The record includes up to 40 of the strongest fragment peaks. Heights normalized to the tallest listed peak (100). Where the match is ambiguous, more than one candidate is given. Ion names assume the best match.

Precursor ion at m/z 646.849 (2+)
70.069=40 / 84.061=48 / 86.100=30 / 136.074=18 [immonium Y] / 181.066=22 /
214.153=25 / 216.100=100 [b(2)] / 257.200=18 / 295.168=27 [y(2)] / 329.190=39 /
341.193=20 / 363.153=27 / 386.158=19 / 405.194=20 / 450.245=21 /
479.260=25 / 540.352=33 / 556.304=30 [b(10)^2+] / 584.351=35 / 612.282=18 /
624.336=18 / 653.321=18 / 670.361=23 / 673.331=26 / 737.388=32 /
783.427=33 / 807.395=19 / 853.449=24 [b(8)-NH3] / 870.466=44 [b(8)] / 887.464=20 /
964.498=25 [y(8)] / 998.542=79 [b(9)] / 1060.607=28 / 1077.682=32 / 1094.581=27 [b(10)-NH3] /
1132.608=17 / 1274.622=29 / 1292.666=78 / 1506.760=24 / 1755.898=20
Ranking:
1. SQLNEKVAQLY: near certain
Calculated monoisotopic mass: 1291.6772 Da | Share of listed intensity explained: 30% | Cleavages seen: 5 of 10 | Observed mass: 1291.683 Da

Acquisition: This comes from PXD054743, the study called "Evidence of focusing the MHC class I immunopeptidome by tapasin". organism=Homo sapiens. The study asks whether the peptide-editing chaperone tapasin focuses the MHC class I peptide repertoire toward high-affinity ligands. MHC class I peptides were eluted from 721.220 cells engineered to express tapasin and one of three closely related allomorphs: HLA-B*44:02 (tapasin dependent), HLA-B*44:05 (tapasin independent) or HLA-B*44:05 W147A (tapasin dependent). The peptides of each line were fractionated into pools and analysed by mass spectrometry. Sample conditions: strain: LCL 721.220; material: B-lymphoblast cell line; genotype: HLA-B*44:02 with tapasin; extract: MHC class I immunoaffinity purified peptides, acid eluted; fraction: 5. The workflow contained no protease digestion step. Recorded on TripleTOF 5600.